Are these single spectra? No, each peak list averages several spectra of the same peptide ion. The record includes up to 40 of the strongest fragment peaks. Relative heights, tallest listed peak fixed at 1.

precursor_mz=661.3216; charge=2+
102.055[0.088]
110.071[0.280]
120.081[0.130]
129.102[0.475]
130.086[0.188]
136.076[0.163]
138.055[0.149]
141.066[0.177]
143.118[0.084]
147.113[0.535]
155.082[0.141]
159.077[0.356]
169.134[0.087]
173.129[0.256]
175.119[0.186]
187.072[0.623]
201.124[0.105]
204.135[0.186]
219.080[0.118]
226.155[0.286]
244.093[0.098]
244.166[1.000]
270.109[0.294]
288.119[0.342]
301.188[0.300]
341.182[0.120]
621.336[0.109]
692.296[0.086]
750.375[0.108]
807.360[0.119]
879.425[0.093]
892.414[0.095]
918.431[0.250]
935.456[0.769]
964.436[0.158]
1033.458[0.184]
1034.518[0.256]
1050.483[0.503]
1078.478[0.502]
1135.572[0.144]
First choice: GETVGQELAGNPK with a sodium ion in place of a proton (+21.982 Da) (unlocalised) - 0.99
Protein: Lactaldehyde dehydrogenase (aldA, P25553)
Location: 209-221
Organism: Escherichia coli
Identified fragments:
102.055[0.088] (imm. E)
110.071[0.280] (unknown)
120.081[0.130] (unknown)
129.102[0.475] (y1-H2O)
130.086[0.188] (y1-NH3)
136.076[0.163] (unknown)
138.055[0.149] (unknown)
141.066[0.177] (unknown)
143.118[0.084] (unknown)
147.113[0.535] (y1)
155.082[0.141] (unknown)
159.077[0.356] (a2)
169.134[0.087] (unknown)
173.129[0.256] (internal TV-CO)
175.119[0.186] (unknown)
187.072[0.623] (b2)
201.124[0.105] (internal TV)
204.135[0.186] (unknown)
219.080[0.118] (unknown)
226.155[0.286] (y2-H2O)
244.093[0.098] (unknown)
244.166[1.000] (y2)
270.109[0.294] (b3-H2O)
288.119[0.342] (b3)
301.188[0.300] (unknown)
341.182[0.120] (y3-NH3)
621.336[0.109] (unknown)
692.296[0.086] (unknown)
750.375[0.108] (y7)
807.360[0.119] (unknown)
879.425[0.093] (unknown)
892.414[0.095] (unknown)
918.431[0.250] (y9-NH3)
935.456[0.769] (y9)
964.436[0.158] (b10)
1033.458[0.184] (unknown)
1034.518[0.256] (y10)
1050.483[0.503] (a11)
1078.478[0.502] (b11)
1135.572[0.144] (y11)

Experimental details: The biological material was derived from Escherichia coli. Fragmentation by HCD.